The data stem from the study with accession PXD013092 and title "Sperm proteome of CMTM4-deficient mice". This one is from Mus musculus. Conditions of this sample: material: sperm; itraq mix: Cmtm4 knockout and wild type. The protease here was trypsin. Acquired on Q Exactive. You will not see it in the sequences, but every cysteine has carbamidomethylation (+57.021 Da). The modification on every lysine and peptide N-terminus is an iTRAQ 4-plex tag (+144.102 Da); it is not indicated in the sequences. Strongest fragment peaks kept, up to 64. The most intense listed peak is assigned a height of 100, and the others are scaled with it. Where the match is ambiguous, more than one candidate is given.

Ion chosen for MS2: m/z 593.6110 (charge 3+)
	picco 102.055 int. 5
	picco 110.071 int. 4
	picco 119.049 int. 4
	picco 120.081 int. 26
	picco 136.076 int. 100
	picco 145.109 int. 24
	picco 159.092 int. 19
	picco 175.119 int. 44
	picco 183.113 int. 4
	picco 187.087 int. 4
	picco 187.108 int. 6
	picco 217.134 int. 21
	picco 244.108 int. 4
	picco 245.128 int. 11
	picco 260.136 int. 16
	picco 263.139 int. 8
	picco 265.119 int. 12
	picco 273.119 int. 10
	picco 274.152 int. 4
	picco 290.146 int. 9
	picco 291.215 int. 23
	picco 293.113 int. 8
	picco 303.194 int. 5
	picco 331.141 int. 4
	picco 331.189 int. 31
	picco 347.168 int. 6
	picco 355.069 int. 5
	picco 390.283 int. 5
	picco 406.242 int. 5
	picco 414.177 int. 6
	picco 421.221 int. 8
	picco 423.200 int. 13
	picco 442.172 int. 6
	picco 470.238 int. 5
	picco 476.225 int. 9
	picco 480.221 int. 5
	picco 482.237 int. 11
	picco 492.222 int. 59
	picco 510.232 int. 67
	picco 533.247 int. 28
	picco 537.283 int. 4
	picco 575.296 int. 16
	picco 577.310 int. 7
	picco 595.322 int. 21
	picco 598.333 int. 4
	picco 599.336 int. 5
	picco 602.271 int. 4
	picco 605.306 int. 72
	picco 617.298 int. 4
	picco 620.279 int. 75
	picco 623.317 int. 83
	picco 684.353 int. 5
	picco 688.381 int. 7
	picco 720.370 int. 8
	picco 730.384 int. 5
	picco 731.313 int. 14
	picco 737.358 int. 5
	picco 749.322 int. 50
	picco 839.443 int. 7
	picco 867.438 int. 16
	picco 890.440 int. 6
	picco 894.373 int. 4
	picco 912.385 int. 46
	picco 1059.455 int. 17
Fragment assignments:
y1: 175.12
y2: 290.15
y3: 476.23
y4: 533.25
y5: 620.28
y6: 749.32
y7: 912.39
y8: 1059.46
b1: 260.14
b2: 423.20
b3: 510.23
b4: 623.32
b5: 720.37
b6: 867.44
y2-17: 273.12
y5-18: 602.27
y6-18: 731.31
y7-18: 894.37
b3-18: 492.22
b4-18: 605.31
a3: 482.24
a4: 595.32
a6: 839.44
int PF-28: 217.13
int GW: 244.11
int PF: 245.13
int YE-28: 265.12
int YE: 293.11
int SGW: 331.14
Imm-E: 102.06
Imm-F: 120.08
Imm-Y: 136.08
Imm-W: 159.09
whole tag: 145.11
Sequence: DYSLPFYESGWDR
Match confidence: very high, 99%
Mods: only the fixed ones
Error: +2.4 ppm
Share of listed intensity explained: 81%
Backbone bonds with an ion: 12 of 12
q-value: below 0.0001
Protein: Protein SPMIP3 (SPMIP3, Q9DAA7)
Position in protein: 100-112
Order not fixed by the main ion series: none